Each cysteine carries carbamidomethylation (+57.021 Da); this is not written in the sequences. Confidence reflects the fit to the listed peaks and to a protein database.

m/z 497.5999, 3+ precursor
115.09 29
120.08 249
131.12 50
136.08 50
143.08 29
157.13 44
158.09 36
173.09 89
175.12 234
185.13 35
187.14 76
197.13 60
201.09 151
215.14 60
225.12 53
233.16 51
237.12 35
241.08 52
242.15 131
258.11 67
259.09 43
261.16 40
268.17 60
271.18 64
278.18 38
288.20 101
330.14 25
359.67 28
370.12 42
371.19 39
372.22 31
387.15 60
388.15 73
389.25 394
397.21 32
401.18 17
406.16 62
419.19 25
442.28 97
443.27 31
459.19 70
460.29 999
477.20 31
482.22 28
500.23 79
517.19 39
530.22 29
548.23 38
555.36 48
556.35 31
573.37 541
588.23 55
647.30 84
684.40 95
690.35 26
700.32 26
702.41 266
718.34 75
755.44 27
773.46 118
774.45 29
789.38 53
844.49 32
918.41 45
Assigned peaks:
m/z 115.09: int(AA-CO)
m/z 120.08: Imm-F
m/z 143.08: int(AA)
m/z 157.13: int(LA-CO)
m/z 158.09: y1-NH3+
m/z 173.09: int(AT)
m/z 175.12: y1+
m/z 185.13: int(LA)
m/z 187.14: int(TL-CO)
m/z 197.13: int(TL-H2O)
m/z 201.09: int(AE)
m/z 215.14: int(TL)
m/z 225.12: b2-NH3+
m/z 241.08: int(EE-H2O)
m/z 242.15: b2+
m/z 258.11: int(QE)
m/z 259.09: int(EE)
m/z 271.18: y2-NH3+
m/z 278.18: y5-H2O++
m/z 288.20: y2+
m/z 371.19: b3+
m/z 372.22: y3-NH3+
m/z 387.15: int(QEE)
m/z 388.15: int(EEF-H2O)
m/z 389.25: y3+
m/z 406.16: int(EEF)
m/z 442.28: y4-H2O+
m/z 460.29: y4+
m/z 477.20: int(EEFA)
m/z 482.22: b4-H2O+
m/z 500.23: b4+
m/z 555.36: y5-H2O+
m/z 556.35: y5-NH3+
m/z 573.37: y5+
m/z 647.30: b5+
m/z 684.40: y6-H2O+
m/z 690.35: a6+
m/z 702.41: y6+
m/z 718.34: b6+
m/z 755.44: y7-H2O+
m/z 773.46: y7+
m/z 789.38: b7+
m/z 844.49: y8+
m/z 918.41: b8+
Peptide call: LQEEFAAELATLR
Match probability: 0.99
Modifications: none | Molecular formula: C66H107N17O22 | Precursor mass error: +0.1 ppm | Explained intensity: 87% | Bond coverage: 11 of 12

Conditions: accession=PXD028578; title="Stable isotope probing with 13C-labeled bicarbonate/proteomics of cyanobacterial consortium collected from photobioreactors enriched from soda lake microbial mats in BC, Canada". The sample material stems from Phormidium sp. OSCR. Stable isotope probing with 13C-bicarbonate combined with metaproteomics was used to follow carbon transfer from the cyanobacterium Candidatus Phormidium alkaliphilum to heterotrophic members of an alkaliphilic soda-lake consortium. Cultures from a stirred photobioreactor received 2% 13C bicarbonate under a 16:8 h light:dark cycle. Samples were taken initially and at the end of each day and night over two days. Recorded for this sample: material: cell pellet; treatment: 13C-bicarbonate (2% 13C); setting: stirred photobioreactor, 16:8 h light:dark. Protease: trypsin. The spectra come from Q Exactive, and fragmentation was by HCD.